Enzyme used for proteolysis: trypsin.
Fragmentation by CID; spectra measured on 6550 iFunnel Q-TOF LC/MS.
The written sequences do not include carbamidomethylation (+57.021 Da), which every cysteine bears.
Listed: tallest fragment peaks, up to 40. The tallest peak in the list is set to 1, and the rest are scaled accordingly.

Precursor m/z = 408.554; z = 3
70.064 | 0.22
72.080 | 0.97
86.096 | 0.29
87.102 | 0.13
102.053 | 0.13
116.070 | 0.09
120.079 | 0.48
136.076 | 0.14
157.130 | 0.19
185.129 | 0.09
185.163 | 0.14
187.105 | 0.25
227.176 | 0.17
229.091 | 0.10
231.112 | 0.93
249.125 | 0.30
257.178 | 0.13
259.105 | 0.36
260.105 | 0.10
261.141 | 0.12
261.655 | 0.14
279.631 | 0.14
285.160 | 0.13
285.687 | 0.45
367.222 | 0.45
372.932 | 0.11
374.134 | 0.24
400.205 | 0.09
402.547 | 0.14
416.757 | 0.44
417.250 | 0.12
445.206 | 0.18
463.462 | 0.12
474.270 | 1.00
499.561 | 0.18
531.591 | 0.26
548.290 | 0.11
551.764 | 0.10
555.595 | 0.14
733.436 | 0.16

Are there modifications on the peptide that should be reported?
No modifications to list.

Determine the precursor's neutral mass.
The value is 1222.640 Da, the product of (m/z − 1.00728) and 3.

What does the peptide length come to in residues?
10 residues.

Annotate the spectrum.
70.064 Imm-P; 72.080 Imm-V; 86.096 Imm-L/I; 102.053 a1; 120.079 Imm-F; 136.076 Imm-Y; 249.125 a2; 257.178 y4 2+; 259.105 b2-H2O; 285.687 y5 2+; 367.222 y6 2+; 374.134 b3-H2O; 402.547 precursor-H2O 3+; 416.757 y7 2+; 474.270 y8 2+; 733.436 y6

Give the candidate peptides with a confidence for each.
1) EFDVYGPIKR, 99%

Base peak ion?
m/z 474.270 represents y8 2+, namely the last 8 residues (DVYGPIKR), charge 2+.

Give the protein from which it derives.
U1 small nuclear ribonucleoprotein 70 kDa (L484_026821, W9SDG3, Morus notabilis), residues 83 to 92.